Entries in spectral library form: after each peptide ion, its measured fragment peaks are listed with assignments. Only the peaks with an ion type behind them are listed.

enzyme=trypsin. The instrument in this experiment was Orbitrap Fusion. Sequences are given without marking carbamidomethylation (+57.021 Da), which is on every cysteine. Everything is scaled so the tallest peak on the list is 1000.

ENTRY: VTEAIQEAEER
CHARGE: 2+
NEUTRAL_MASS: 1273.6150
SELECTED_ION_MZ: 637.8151
(157.1333 62) <int. AI-CO>
(158.0921 61) <y1-NH3>
(173.0918 74) <int. EA-CO>
(173.1277 485) <a2>
(175.1185 615) <y1>
(183.1124 635) <b2-H2O>
(185.1282 58) <int. AI>
(201.0868 208) <int. EA>
(201.1229 409) <b2>
(203.1026 95) <int. TE-CO>
(213.0874 71) <int. TE-H2O>
(231.0969 237) <int. TE>
(242.1485 57) <int. IQ>
(284.1240 62) <int. TEA-H2O>
(302.1334 436) <int. TEA>
(304.1611 286) <y2>
(312.1536 369) <b3-H2O>
(330.1655 86) <b3>
(383.1915 100) <b4-H2O>
(401.2014 261) <b4>
(504.2423 289) <y4>
(633.2798 511) <y5>
(744.3182 317) <y6-NH3>
(761.3422 1000) <y6>
(874.4216 569) <y7>
(945.4600 698) <y8>
(1056.5006 100) <y9-H2O>
(1074.5002 403) <y9>
(1175.5554 83) <y10>
Certainty: 0.99

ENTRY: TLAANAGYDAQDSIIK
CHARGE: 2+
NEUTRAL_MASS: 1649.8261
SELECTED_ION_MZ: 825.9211
(129.1020 141) <y1-H2O>
(130.0857 85) <y1-NH3>
(136.0755 121) <immonium Y>
(147.1127 129) <y1>
(186.0863 91) <int. AN>
(187.1438 983) <a2>
(215.1389 1000) <b2>
(257.1235 142) <int. AAN>
(260.1969 160) <y2>
(286.1755 511) <b3>
(460.3120 167) <y4>
(542.2973 95) <b6>
(575.3376 110) <y5>
(774.4396 351) <y7>
(889.4578 157) <y8>
(1052.5193 157) <y9>
(1109.5334 563) <y10>
(1180.5890 285) <y11>
(1294.6228 334) <y12>
Certainty: 0.99

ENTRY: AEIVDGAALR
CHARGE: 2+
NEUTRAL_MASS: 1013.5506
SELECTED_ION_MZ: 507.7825
(72.0811 220) <immonium V>
(84.0444 47) <immonium E-H2O>
(86.0966 1000) <immonium L/I>
(102.0551 103) <immonium E>
(158.0919 30) <y1-NH3>
(173.0915 249) <a2>
(175.1182 172) <y1>
(185.1641 140) <int. IV-CO>
(201.0860 550) <b2>
(213.1584 28) <int. IV>
(244.0916 28) <int. DGA>
(288.2011 31) <y2>
(314.1690 115) <b3>
(315.1278 29) <int. DGAA>
(328.1870 17) <int. IVD>
(359.2389 23) <y3>
(487.2955 296) <y5>
(602.3233 360) <y6>
(701.3912 321) <y7>
(814.4754 169) <y8>
Certainty: 0.99

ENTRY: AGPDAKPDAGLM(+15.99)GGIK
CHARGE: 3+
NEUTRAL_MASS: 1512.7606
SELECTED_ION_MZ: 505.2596
(260.1962 79) <y2>
(313.1497 81) <a4>
(341.1445 201) <b4>
(374.2379 258) <y4>
(455.7554 71) <y10-CH4SO++>
(457.2768 107) <y5-CH4SO>
(462.5737 708) <y14+++>
(487.7523 335) <y10++>
(521.2745 192) <y5>
(551.7986 104) <y11++>
(587.3203 205) <y12++>
(612.8295 206) <y13-CH4SO++>
(644.8301 469) <y13++>
(691.3759 88) <y7>
(877.4400 240) <y9>
(910.4992 873) <y10-CH4SO>
(956.4797 72) <y10-H2O>
(974.4933 1000) <y10>
Certainty: 0.99